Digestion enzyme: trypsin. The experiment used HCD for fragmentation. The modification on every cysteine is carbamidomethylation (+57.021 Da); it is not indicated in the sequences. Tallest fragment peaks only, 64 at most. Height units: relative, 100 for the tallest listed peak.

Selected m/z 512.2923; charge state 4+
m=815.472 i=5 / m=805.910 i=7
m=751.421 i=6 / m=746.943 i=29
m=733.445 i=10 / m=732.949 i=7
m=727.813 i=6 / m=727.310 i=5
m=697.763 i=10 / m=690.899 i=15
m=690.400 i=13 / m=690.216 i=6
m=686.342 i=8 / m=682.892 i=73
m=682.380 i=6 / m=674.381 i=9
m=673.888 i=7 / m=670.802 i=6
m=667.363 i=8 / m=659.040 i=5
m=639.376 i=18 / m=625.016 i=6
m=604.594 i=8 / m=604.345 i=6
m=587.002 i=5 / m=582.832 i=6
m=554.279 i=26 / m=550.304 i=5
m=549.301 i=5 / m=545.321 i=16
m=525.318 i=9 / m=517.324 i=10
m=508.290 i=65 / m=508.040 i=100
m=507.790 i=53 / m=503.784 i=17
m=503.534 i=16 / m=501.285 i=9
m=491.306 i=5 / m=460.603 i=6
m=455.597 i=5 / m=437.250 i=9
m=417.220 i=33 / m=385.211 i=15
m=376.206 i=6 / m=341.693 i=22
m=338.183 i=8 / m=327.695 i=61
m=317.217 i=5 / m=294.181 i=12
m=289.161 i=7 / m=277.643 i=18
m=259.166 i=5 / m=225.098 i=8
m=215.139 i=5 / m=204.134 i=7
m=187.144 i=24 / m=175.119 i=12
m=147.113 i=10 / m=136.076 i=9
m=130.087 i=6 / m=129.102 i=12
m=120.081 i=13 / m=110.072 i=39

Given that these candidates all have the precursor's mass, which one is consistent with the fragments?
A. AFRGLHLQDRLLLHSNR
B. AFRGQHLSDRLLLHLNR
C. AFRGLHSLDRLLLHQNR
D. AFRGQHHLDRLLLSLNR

C - AFRGLHSLDRLLLHQNR. The number of matched b and y ions is 10 for A, 3 for B, 22 for C and 3 for D.

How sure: secure, 99%
Assignments: y1 at 175.119 | y2 at 289.161 | y3 at 417.220 | y4 at 554.279 | y4(2+) at 277.643 | y5 at 667.363 | y8(2+) at 525.318 | y9(2+) at 582.832 | y10(2+) at 639.376 | y11(2+) at 682.892 | y11(3+) at 455.597 | y12(2+) at 751.421 | y12(3+) at 501.285 | y16(3+) at 659.040 | b5 at 545.321 | b6 at 682.380 | b6(2+) at 341.693 | b7(2+) at 385.211 | b12(2+) at 690.400 | b12(3+) at 460.603 | b13(2+) at 746.943 | b14(2+) at 815.472 | y11-H2O(2+) at 673.888 | y11-NH3(2+) at 674.381 | b7-H2O(2+) at 376.206 | a5 at 517.324 | precursor-H2O(4+) at 507.790 | precursor-NH3(4+) at 508.040 | internal HS at 225.098 | internal LHS at 338.183 | imm(H) at 110.072 | imm(F) at 120.081 | precursor-NH3(4+) isotope at 508.290 | b12(2+) isotope at 690.899